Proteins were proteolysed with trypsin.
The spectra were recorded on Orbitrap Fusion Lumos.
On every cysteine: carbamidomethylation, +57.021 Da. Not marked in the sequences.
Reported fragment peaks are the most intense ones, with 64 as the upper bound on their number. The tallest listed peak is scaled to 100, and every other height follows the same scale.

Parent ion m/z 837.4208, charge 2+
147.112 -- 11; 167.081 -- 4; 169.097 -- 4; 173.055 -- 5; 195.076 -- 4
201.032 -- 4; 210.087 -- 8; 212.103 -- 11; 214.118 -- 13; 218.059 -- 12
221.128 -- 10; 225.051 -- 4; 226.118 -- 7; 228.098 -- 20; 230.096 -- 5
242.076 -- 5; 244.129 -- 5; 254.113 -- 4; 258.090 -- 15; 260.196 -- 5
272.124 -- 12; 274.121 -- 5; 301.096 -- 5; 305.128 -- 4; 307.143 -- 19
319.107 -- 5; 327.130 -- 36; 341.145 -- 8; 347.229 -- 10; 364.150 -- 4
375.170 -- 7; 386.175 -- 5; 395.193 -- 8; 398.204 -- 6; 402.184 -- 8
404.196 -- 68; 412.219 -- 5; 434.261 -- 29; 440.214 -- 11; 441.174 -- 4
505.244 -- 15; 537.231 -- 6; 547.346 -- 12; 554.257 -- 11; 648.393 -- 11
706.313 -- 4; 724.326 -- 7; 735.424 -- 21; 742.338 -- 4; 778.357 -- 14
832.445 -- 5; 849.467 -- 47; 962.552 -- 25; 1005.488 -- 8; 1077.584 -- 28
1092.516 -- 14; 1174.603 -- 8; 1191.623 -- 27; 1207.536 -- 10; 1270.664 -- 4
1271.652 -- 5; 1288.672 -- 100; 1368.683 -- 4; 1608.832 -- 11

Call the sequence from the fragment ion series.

With m/z 837.4208 and charge 2+, the precursor has a neutral mass of 1672.827 Da.

Series: y; read from: C-terminus; start: water plus a proton (19.018):
y1 147.112: +128.094 = K
y2 260.196: +113.084 = L/I
y3 347.229: +87.033 = S
y4 434.261: +87.032 = S
y5 547.346: +113.085 = L/I
y6 648.393: +101.047 = T
y7 735.424: +87.031 = S
y8 849.467: +114.043 = N
y9 962.552: +113.085 = L/I
y10 1077.584: +115.032 = D
y11 1191.623: +114.039 = N
y12 1288.672: +97.049 = P
Whole peptide (MH+) minus the last y ion: 385.16 = residues not identified by this step

b ladder, starting at 1.007 for a proton, read from the N-terminus:
b2 173.055: +172.048 = tentatively D + G, order unknown
b3 272.124: +99.069 = V

From b 272.124, y 1288.672 and the neutral mass: 114.05 = N

Combined: [172.048 Da]VNPNDLNSTLSSLK. These steps give only the mass of each gap. Any L could be I.

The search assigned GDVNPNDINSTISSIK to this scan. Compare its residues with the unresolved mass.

172.048 = GD (calculated 172.048)
The peptide's calculated mass is 1672.827 Da.

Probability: 0.99
Assigned peaks: 147.11 = y1, 173.06 = b2, 212.10 = int(NP), 214.12 = int(VN), 244.13 = a3, 254.11 = b3-H2O, 260.20 = y2, 272.12 = b3, 327.13 = int(PND), 347.23 = y3, 434.26 = y4, 440.21 = int(PNDI), 441.17 = int(NPND), 547.35 = y5, 554.26 = int(PNDIN), 648.39 = y6, 735.42 = y7, 832.45 = y8-NH3, 849.47 = y8, 962.55 = y9, 1077.58 = y10, 1174.60 = y11-NH3, 1191.62 = y11, 1270.66 = y12-H2O, 1271.65 = y12-NH3, 1288.67 = y12
Apparently also in the isolation window: GCTFDSGGICLTPCK [z=2] - 218.06 = b2, 307.14 = y2, 319.11 = b3, 404.20 = y3, 505.24 = y4, 778.36 = y6, 1005.49 = y9, 1092.52 = y10